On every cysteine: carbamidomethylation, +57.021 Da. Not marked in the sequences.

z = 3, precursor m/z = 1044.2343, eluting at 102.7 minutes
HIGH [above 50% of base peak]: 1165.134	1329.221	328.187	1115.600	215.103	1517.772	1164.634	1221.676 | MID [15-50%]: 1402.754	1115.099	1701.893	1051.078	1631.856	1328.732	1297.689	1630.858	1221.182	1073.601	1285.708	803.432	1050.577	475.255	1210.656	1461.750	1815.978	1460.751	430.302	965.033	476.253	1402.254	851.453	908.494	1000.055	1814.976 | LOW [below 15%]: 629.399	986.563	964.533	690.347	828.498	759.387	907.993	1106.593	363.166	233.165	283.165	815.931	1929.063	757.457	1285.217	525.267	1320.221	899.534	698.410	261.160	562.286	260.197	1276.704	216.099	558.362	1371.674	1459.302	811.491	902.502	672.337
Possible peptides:
#1 DVLFSQLVETALLALGYSHSSAAQAQGIIK (prob. 99%)
Share of listed intensity explained: 87%
Bond coverage: 26 of 29
Source protein: DNA-binding protein SATB2 (SATB2, Q9UPW6)
Residues: 90-119
Precursor neutral mass: 3129.681 Da
Identified fragments: 215.103 is b2+, 216.099 is int. SQ, 233.165 is int. LF-CO, 260.197 is y2+, 261.160 is int. LF, 328.187 is b3+, 363.166 is int. FSQ, 430.302 is y4+, 475.255 is b4+, 476.253 is int. LFSQ, 558.362 is y5+, 562.286 is b5+, 629.399 is y6+, 672.337 is b6-H2O+, 690.347 is b6+, 757.457 is y7+, 759.387 is y15++, 803.432 is b7+, 815.931 is y16++, 828.498 is y8+, 851.453 is y17++, 899.534 is y9+, 902.502 is b8+, 907.993 is y18++, 908.494 is y18++ iso1, 964.533 is y19++, 965.033 is y19++ iso1, 986.563 is y10+, 1000.055 is y20++, 1050.577 is y21++, 1051.078 is y21++ iso1, 1073.601 is y11+, 1106.593 is y22-NH3++, 1115.099 is y22++, 1115.600 is y22++ iso1, 1164.634 is y23++, 1165.134 is y23++ iso1, 1210.656 is y12+, 1221.182 is y24++, 1221.676 is y24++ iso1, 1297.689 is y13+, 1328.732 is y26++, 1402.254 is y27++, 1402.754 is y27++ iso1, 1460.751 is y14+, 1461.750 is y14+ iso1, 1517.772 is y15+, 1630.858 is y16+, 1631.856 is y16+ iso1, 1701.893 is y17+, 1814.976 is y18+, 1815.978 is b17-H2O+

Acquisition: The biological source of the sample is Homo sapiens. Conditions of this sample: strain: U2OS; treatment: hydroxyurea; time: 24 h; extract: His10-SUMO-2 conjugate purification (denaturing). The peptides come from proteins digested with trypsin. The peptide ions were fragmented by HCD.